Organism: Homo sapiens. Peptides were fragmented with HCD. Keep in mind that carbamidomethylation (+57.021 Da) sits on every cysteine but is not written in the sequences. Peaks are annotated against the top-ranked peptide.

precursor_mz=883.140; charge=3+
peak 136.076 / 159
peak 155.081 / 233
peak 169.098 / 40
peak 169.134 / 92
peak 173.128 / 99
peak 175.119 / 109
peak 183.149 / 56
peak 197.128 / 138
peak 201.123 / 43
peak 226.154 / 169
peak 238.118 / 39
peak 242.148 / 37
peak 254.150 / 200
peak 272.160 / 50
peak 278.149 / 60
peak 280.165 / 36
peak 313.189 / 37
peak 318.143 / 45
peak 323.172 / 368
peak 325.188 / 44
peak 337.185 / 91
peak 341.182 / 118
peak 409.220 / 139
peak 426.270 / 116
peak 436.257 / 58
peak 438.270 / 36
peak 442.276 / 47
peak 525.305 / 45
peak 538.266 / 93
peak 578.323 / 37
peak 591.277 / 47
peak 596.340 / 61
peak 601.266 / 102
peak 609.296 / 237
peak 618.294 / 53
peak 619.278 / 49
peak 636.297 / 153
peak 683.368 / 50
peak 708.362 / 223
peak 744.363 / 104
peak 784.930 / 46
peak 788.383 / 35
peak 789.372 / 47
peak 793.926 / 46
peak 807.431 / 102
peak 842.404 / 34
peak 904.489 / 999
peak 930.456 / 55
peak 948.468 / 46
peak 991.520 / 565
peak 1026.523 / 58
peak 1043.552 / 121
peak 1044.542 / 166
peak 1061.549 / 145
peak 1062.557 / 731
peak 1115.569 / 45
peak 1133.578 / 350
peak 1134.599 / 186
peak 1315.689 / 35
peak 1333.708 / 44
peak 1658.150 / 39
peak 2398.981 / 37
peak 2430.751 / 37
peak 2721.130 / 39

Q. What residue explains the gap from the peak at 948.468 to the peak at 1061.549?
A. gap=113.081; residue=leucine or isoleucine (L/I); residue mass=113.084

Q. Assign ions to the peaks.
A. y1 +R (175.119), y3 +YA (409.220), y4 +E (538.266), y5 +A (609.296), y6 +V (708.362), y7 +V (807.431), y8 +P (904.489), y9 +S (991.520), y10 +A (1062.557), y11 +A (1133.578), y13 +SL (1333.708), y16++ +PGV (793.926), b6 (636.297), b10 (948.468), b11 +L (1061.549), y5-H2O (591.277), y11-H2O (1115.569), y13-H2O (1315.689), y16-H2O++ (784.930), b2-H2O (155.081), b3-H2O (318.143), b6-H2O (618.294), b6-NH3 (619.278), b8-H2O (788.383), b8-NH3 (789.372), b10-H2O (930.456), b11-H2O (1043.552), b11-NH3 (1044.542), internal-PV-CO (169.134), internal-SL-CO (173.128), internal-PV (197.128), internal-SL (201.123), internal-GLA (242.148), internal-PGV (254.150), internal-SLA (272.160), internal-GLAA (313.189), internal-PGVS (341.182), internal-PGVSLA (525.305), Imm-Y (136.076)

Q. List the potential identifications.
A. ATYSNVGLAALPGVSLAASPVVAEYAR
Conf.: 0.99
Lower-ranked matches: n/a

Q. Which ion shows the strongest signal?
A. m/z: 904.489 | Ion: y8 | Description: the last 8 residues (PVVAEYAR), charge 1+